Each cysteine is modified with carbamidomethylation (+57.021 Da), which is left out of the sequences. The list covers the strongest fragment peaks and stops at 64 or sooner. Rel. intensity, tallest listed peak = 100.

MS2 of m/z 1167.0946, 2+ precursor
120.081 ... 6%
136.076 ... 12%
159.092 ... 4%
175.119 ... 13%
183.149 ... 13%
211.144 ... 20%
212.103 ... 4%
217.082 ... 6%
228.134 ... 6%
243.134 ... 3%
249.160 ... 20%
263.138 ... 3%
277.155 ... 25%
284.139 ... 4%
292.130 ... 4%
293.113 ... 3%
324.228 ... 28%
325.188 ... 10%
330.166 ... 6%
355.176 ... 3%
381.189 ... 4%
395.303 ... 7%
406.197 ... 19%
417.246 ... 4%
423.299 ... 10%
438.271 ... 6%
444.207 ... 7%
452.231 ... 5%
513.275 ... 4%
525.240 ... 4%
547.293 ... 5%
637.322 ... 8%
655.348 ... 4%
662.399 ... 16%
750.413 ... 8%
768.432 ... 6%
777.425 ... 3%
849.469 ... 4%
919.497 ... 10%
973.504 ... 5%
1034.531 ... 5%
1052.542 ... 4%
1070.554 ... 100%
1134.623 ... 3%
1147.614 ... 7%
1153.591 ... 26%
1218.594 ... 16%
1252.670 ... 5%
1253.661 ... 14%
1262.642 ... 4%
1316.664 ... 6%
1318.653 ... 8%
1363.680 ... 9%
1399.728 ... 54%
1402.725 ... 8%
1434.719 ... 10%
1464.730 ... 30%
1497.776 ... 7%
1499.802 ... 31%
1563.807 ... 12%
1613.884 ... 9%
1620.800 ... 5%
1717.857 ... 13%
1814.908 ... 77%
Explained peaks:
175.119,y1
662.399,y5
777.425,y6
919.497,y8
1034.531,y9
1147.614,y10
1262.642,y11
1363.680,y12
1434.719,y13
1620.800,y14
1717.857,y15
1814.908,y16
277.155,b2
406.197,b3
249.160,a2
330.166,internal-TDL
355.176,internal-PWA
452.231,internal-PPWA
120.081,imm(F)
136.076,imm(Y)
159.092,imm(W)
Interpretation: LYELPPWATDLDAADFLINR (99%)
Modified residues: none
Calculated mass: 2332.1739 Da
Intensity explained: 34%
Bond coverage: 14 of 19
Taxon: Spodoptera frugiperda
Stretches of unproven order: L1-Y2, F16-N19

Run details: Species in the dataset: Spodoptera frugiperda and Trichoplusia ni. Sample details: strain: Sf21; material: cells; extract: tryptic peptides, high pH reversed-phase prefractionated; method: MaxQuant Andromeda peak list, HCD FTMS. Digestion protease: trypsin. Note that fragments of known charge are reported as if singly charged.